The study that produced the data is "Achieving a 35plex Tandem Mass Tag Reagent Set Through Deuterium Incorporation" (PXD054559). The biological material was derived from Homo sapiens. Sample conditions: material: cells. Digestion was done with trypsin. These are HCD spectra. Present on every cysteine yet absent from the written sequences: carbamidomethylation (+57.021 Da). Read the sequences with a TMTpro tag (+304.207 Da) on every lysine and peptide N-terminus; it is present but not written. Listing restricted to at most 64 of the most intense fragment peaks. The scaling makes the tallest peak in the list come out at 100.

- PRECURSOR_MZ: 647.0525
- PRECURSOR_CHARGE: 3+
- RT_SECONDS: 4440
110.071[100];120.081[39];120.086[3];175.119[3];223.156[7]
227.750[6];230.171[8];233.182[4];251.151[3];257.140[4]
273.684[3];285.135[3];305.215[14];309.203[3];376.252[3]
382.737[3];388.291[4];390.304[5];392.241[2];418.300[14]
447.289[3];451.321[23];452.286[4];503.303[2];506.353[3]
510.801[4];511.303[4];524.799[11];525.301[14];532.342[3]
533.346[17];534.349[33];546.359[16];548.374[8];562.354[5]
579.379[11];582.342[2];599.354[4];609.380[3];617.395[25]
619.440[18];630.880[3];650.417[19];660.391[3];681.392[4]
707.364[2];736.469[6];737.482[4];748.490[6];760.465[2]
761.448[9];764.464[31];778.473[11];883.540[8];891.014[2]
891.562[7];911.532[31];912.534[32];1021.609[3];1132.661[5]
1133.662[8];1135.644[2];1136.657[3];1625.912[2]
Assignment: LQAFFHIQAQK [very high]
Modifications: only the fixed ones; Precursor error: +1.0 ppm; Explained intensity: 70%; Bond coverage: 10 of 10; From protein: Bromodomain adjacent to zinc finger domain protein 1A (BAZ1A, Q9NRL2); Position in protein: 1522-1532; Protein's organism: Homo sapiens
Peak assignments:
y1: 451.321
y2: 579.379
y3: 650.417
y4: 778.473
y5: 891.562
b1: 418.300
b2: 546.359
b3: 617.395
b4: 764.464
b5: 911.532
b6++: 524.799
y2-NH3: 562.354
y4-H2O: 760.465
y4-NH3: 761.448
a1: 390.304
a4: 736.469
a5: 883.540
int(HI-CO): 223.156
int(HI): 251.151
int(FH-CO): 257.140
int(FH): 285.135
imm H: 110.071
imm F: 120.081
intact tag: 305.215
b6++ M+1: 525.301
b5 M+1: 912.534